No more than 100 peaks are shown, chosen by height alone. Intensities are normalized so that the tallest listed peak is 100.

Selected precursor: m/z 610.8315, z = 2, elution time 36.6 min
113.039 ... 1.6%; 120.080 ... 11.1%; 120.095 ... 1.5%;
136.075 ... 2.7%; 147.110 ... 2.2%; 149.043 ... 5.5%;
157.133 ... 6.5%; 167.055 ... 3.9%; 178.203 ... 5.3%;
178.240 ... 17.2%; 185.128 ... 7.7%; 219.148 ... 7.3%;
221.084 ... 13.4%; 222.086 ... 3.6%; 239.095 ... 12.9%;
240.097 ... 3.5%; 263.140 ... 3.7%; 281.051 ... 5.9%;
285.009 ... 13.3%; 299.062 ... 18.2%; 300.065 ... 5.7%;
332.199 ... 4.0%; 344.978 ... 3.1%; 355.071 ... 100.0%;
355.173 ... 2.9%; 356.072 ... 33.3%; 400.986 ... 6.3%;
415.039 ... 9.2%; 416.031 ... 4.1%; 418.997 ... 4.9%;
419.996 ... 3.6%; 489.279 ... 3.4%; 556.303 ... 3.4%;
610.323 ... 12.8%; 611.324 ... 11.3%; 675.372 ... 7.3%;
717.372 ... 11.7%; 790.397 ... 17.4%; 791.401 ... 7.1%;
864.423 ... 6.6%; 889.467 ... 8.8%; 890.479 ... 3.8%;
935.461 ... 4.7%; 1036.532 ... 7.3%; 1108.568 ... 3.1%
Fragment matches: 120.080 imm(F), 147.110 y1, 157.133 a2, 185.128 b2, 332.199 b3, 675.372 y7, 790.397 y8, 791.401 y8 isotope, 889.467 y9, 1036.532 y10
Call: LAFVDSVAAAEK
Confidence: 0.90
Formula: C55H89N13O18; Matched intensity: 18%; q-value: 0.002; Protein: Uncharacterized protein (I4F81_008848, A0ACC3C984); Location: 137-148; Neutral mass: 1219.648 Da

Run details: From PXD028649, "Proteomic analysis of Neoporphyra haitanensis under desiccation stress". The sample was prepared from Pyropia haitanensis. Recorded for this sample: material: thalli; treatment: hydrated (control). Protease used: trypsin. The spectra come from Orbitrap Fusion Lumos, and fragmentation was by HCD.